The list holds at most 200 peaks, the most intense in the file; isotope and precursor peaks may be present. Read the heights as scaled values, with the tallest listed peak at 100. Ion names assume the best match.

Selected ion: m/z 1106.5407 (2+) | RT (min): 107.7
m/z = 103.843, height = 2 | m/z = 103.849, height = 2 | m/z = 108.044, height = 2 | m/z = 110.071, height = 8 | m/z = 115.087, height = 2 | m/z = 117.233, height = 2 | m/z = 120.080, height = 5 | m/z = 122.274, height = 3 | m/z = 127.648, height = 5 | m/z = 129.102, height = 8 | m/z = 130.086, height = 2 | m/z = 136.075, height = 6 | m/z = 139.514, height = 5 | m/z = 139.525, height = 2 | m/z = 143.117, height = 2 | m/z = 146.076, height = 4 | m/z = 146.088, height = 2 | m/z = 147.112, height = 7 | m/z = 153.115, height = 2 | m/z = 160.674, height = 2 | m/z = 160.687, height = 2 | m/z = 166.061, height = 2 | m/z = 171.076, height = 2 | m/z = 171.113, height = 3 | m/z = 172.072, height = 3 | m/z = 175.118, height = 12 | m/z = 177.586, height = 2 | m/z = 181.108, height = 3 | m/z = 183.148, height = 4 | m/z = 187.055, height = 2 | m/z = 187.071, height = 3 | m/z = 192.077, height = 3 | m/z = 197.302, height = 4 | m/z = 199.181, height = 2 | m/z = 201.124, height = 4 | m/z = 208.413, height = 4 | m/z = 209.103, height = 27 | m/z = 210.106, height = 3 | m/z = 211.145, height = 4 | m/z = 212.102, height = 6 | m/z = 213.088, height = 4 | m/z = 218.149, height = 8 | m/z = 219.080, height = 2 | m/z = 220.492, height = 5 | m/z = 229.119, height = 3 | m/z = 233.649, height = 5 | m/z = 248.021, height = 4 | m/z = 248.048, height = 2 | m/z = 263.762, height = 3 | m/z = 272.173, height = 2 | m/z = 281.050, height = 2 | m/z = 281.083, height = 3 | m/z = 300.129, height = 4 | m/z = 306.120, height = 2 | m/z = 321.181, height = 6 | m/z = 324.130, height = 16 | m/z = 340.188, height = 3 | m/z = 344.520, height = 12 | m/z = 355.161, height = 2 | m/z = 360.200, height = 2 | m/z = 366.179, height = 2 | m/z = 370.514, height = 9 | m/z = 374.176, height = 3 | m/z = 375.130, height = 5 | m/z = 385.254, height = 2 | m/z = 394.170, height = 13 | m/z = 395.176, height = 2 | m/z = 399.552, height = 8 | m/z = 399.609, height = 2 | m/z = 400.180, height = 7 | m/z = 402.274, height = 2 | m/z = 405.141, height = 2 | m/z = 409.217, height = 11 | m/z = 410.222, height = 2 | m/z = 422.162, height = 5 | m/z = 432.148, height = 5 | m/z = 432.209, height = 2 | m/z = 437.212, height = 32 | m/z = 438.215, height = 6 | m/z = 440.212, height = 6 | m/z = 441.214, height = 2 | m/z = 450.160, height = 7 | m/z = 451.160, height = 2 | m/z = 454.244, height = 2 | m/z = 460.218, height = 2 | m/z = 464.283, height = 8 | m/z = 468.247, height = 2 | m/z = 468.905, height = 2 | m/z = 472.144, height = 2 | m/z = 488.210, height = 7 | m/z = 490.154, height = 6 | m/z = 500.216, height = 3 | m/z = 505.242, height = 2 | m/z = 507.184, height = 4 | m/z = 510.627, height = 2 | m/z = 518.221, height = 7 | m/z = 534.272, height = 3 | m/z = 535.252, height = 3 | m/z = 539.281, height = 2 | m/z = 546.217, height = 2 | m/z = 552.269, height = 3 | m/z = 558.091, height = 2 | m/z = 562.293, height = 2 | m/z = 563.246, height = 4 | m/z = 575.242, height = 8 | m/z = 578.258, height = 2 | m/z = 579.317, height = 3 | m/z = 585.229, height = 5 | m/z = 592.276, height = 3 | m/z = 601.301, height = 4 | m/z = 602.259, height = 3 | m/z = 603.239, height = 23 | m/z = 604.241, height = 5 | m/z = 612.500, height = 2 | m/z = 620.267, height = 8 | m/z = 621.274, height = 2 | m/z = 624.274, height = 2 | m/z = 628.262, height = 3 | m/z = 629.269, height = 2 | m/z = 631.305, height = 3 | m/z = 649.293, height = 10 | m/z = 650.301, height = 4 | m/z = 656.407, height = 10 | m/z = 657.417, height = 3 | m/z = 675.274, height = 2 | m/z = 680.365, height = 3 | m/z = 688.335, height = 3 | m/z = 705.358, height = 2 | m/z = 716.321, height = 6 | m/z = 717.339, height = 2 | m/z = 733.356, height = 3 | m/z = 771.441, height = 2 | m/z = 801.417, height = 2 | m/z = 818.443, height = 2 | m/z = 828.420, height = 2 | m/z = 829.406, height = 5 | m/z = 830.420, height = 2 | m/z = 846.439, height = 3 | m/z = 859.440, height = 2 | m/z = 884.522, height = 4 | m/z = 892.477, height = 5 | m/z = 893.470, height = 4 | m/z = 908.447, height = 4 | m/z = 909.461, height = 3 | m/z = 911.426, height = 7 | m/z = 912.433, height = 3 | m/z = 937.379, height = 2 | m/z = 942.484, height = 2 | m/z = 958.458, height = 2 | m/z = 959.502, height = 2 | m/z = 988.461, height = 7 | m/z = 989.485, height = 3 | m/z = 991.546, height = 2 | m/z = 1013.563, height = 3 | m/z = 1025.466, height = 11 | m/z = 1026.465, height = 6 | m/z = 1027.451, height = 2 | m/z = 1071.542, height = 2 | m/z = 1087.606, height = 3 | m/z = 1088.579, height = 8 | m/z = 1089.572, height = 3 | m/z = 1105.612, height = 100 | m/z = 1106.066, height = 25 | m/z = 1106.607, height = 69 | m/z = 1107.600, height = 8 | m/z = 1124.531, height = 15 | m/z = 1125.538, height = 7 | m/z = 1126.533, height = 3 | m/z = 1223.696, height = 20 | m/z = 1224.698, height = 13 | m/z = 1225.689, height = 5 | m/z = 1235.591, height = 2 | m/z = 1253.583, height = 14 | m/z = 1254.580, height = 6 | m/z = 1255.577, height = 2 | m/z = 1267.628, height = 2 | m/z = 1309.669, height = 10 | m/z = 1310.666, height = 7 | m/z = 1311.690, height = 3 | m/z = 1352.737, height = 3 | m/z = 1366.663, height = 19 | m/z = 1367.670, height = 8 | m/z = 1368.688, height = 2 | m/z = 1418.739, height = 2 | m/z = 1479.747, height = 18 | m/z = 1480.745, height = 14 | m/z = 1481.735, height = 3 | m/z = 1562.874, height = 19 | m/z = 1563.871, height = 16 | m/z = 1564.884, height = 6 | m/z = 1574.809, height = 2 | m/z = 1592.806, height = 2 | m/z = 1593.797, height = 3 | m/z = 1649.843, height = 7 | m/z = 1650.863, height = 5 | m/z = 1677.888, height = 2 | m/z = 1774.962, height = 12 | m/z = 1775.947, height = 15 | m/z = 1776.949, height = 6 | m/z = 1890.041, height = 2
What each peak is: 147.11 (y_1 +K) | 218.15 (y_2 +A) | 464.28 (y_4 +FV) | 579.32 (y_5 +D) | 680.37 (y_6 +T) | 911.43 (y_8 +CQ) | 1025.47 (y_9 +N) | 1124.53 (y_10 +V) | 1253.58 (y_11 +E) | 1366.66 (y_12 +L) | 1479.75 (y_13 +I) | 1592.81 (y_14 +I) | 1649.84 (y_15 +G) | 229.12 (b_2 +ID) | 400.18 (b_4 +GN) | 563.25 (b_5 +Y) | 620.27 (b_6 +G) | 733.36 (b_7 +I) | 846.44 (b_8 +I) | 959.50 (b_9 +L) | 1088.58 (b_10 +E) | 129.10 (y_1-18) | 130.09 (y_1-17) | 562.29 (y_5-17) | 1235.59 (y_11-18) | 1574.81 (y_14-18) | 546.22 (b_5-17) | 602.26 (b_6-18) | 603.24 (b_6-17) | 716.32 (b_7-17) | 828.42 (b_8-18) | 829.41 (b_8-17) | 942.48 (b_9-17) | 1071.54 (b_10-17) | 201.12 (a_2) | 535.25 (a_5) | 705.36 (a_7) | 818.44 (a_8) | 450.16 (int(DGNY)) | 120.08 (imm(F)) | 136.08 (imm(Y)) | 451.16 (int(DGNY) iso1) | 604.24 (b_6-17 iso1) | 621.27 (b_6 iso1) | 912.43 (y_8 iso1) | 1026.47 (y_9 iso1) | 1125.54 (y_10 iso1) | 1126.53 (y_10 iso2) | 1254.58 (y_11 iso1) | 1255.58 (y_11 iso2) | 1367.67 (y_12 iso1) | 1480.75 (y_13 iso1) | 1593.80 (y_14 iso1)
Call: IDGNYGIILEVNCQTDFVAK
ID confidence: strong, 90%
Lower-ranked matches: n/a
Modifications: none | Molecular formula: C98H154N24O32S | Calculated monoisotopic mass: 2211.0882 Da | Intensity explained: 26% | Cleavages seen: 15 of 19 | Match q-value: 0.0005 | Precursor neutral mass: 2211.067 Da | Residues the ladder does not order: I1-D2, G3-N4, C13-Q14, F17-V18

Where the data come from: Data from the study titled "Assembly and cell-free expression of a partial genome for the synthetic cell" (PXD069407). Recorded for this sample: material: cell-free expression reaction (PURE system); time: 16 h at 37 °C; extract: tryptic digest. The digestion used trypsin. Instrument used: Q Exactive.